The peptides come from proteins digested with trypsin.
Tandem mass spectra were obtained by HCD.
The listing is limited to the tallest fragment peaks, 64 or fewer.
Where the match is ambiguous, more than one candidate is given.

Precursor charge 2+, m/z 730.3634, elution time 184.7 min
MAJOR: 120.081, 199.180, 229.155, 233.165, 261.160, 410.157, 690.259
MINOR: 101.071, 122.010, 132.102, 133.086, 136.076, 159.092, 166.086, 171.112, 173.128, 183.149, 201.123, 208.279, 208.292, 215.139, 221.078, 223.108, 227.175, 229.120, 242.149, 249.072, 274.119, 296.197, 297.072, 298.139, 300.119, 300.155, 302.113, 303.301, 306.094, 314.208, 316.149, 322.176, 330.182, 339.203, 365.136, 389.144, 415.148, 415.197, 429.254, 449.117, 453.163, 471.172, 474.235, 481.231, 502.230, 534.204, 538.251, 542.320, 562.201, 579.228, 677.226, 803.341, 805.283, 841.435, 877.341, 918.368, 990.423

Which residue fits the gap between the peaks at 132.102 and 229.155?
Observed difference: 97.053. Matching residue: proline (P). Residue mass: 97.053.

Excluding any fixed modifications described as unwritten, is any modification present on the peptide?
Yes, this peptide has methylthio (MMTS) blocking on C9.

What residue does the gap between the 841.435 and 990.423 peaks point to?
The gap comes to 148.988. The residue that fits is cysteine (C) with methylthio (MMTS) blocking, residue mass 148.997.

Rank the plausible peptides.
IISLDPSDC[+45.9877]LQPL
Posterior probability: 99%

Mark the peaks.
132.10,y1
229.16,y2
227.18,b2
314.21,b3
542.32,b5
841.44,b8
990.42,b9
339.20,y3-H2O
803.34,y7-H2O
296.20,b3-H2O
199.18,a2
298.14,internal SLD-H2O
300.12,internal DPS
316.15,internal SLD
415.15,internal DPSD
449.12,internal PSDC[+45.9877]
562.20,internal PSDC[+45.9877]L
690.26,internal PSDC[+45.9877]LQ
101.07,imm Q

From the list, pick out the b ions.
b2, b3, b5, b8 and b9.

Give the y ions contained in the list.
y1 and y2.

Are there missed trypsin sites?
Zero.